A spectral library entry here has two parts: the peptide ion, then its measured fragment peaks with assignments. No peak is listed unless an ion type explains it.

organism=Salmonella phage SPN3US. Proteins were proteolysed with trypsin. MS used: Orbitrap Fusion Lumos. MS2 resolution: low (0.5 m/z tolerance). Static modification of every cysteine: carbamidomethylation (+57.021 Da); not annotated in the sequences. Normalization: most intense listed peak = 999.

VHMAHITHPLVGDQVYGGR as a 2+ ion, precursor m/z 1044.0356
1398.55  138 (y13)
1297.54  171 (y12)
1160.45  854 (y11)
950.34  130 (y9)
927.35  207 (b8)
909.46  115 (b8-H2O)
899.37  123 (a8)
852.36  196 (y8 isotope)
851.36  291 (y8)
790.31  113 (b7)
773.38  121 (b7-H2O isotope)
772.33  286 (b7-H2O)
689.31  360 (b6)
680.29  397 (y6 isotope)
679.27  844 (y6)
661.28  286 (a6 or y6-H2O)
577.20  273 (b5 isotope)
576.17  698 (b5)
548.21  474 (a5)
452.20  163 (y4)
440.22  146 (b4 isotope)
439.14  436 (b4)
369.16  264 (b3 isotope)
368.10  999 (b3)
340.11  374 (a3)
237.15  721 (b2)
209.19  222 (a2)
175.09  275 (y1)
110.13  268 (immonium H)
Certainty: 99%

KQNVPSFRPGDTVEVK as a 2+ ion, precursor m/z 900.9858
1332.64  299 (y12 isotope)
1331.49  895 (y12)
1313.64  136 (y12-H2O)
1226.58  236 (b11)
1000.50  130 (y9)
957.35  190 (b8)
892.20  327 (precursor-H2O²⁺)
844.45  181 (y8)
836.87  415 (y15²⁺)
827.98  369 (b15²⁺ or y15-H2O²⁺)
778.40  253 (b14²⁺)
713.89  126 (b13²⁺)
575.43  196 (y5)
471.25  137 (b4 isotope)
470.15  450 (b4)
453.21  323 (b4-NH3)
442.23  449 (a4)
375.17  132 (y3)
371.22  186 (b3)
357.17  188 (y3-H2O)
354.14  357 (b3-NH3)
353.05  217 (b3-H2O)
257.18  364 (b2)
246.17  514 (y2)
239.14  329 (b2-H2O)
228.19  152 (y2-H2O)
147.03  441 (y1)
129.17  999 (y1-H2O)
Certainty: 99%